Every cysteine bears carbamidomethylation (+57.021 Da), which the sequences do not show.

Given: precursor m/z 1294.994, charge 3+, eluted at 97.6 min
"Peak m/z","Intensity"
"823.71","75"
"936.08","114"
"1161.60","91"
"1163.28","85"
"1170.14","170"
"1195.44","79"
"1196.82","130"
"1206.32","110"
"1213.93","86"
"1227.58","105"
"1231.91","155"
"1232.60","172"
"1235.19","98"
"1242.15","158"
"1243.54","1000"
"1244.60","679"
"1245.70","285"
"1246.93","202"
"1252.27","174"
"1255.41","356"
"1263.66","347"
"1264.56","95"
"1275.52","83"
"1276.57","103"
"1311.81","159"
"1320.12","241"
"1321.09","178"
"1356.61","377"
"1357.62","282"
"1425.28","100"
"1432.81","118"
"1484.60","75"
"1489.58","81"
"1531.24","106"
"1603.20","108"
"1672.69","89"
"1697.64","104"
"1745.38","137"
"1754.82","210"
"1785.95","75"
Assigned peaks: y11+ = 1243.54 | y12+ = 1356.61 | y16+ = 1785.95 | y21++ = 1196.82 | b8+ = 936.08 | b11+ = 1275.52 | b20++ = 1163.28 | b21++ = 1213.93 | b22++ = 1263.66 | b23++ = 1320.12 | b25++ = 1425.28 | b28++ = 1603.20 | b30++ = 1697.64 | b13+ or b26++ = 1489.58 | y11+ 13C = 1244.60 | y12+ 13C = 1357.62
Candidate sequences:
1) DSEDVYNLKNPTLFIFAENDTVIPLEQVSTLTQK picked at isotope +1	strong
PTMs: none
Chemical formula: C174H273N41O59
Matched intensity: 53%
Bond coverage: 11 of 33
Measured neutral mass: 3881.960 Da (M+1 peak)

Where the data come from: Proteolytic enzyme: trypsin. Tandem mass spectra were obtained by CID. Low-resolution MS/MS; allow 0.5 m/z on fragment masses.